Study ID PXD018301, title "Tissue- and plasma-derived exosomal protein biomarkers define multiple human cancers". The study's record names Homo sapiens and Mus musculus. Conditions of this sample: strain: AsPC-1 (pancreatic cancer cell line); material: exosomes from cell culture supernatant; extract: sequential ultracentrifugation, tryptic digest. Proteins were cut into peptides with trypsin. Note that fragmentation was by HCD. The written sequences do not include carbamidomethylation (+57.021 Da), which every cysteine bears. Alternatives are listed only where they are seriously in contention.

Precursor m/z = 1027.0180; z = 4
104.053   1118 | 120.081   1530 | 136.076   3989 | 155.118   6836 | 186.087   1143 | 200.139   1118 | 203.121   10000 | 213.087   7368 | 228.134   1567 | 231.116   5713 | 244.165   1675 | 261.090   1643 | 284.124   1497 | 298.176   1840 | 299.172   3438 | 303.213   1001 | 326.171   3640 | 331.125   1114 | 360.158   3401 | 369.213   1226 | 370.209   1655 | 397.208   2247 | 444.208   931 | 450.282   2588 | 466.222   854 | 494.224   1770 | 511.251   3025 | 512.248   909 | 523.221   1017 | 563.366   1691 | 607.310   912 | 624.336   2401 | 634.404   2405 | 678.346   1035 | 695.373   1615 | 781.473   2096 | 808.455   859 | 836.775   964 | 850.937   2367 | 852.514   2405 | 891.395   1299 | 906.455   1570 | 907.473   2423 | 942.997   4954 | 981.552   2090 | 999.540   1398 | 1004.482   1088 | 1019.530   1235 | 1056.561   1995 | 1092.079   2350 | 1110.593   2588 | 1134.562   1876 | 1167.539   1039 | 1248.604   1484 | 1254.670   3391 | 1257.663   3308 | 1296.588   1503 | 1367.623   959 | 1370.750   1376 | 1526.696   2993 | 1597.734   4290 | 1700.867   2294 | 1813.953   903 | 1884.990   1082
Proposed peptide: VMEYINRLDNYDAPDIANIAISNELFEEAFAIFRK
How sure: 0.99
Mods: none; Theoretical neutral mass: 4104.0303 Da; Precursor error: +3.1 ppm; Intensity explained: 82%; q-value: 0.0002; Order not fixed by the main ion series: V1-M2, I5-R7, Y11-D12, P14-I16, S22-E24, R34-K35
Peak assignments:
  104.05 imm(M)
  120.08 imm(F)
  136.08 imm(Y)
  186.09 internal AN
  200.14 internal IN-CO
  203.12 a2
  213.09 internal PD
  228.13 internal IN
  231.12 b2
  261.09 internal ME
  284.12 internal DAP
  299.17 internal IAN
  303.21 y2
  326.17 internal PDI
  331.13 internal SNE
  360.16 b3
  370.21 internal ANIA
  397.21 internal APDI
  444.21 internal ISNE
  450.28 y3
  511.25 internal PDIAN
  523.22 b4
  563.37 y4
  624.34 internal PDIANI
  634.40 y5
  781.47 y6
  836.78 y22+++
  850.94 y14++
  852.51 y7
  906.46 b7
  907.47 y15++
  943.00 y16++
  981.55 y8
  999.54 y17++
  1019.53 b8
  1056.56 y18++
  1092.08 y19++
  1110.59 y9
  1134.56 b9
  1248.60 b10
  1254.67 y22++
  1257.66 y10
  1370.75 y11
  1526.70 b12
  1597.73 b13
  1700.87 y14
  1813.95 y15
  1884.99 y16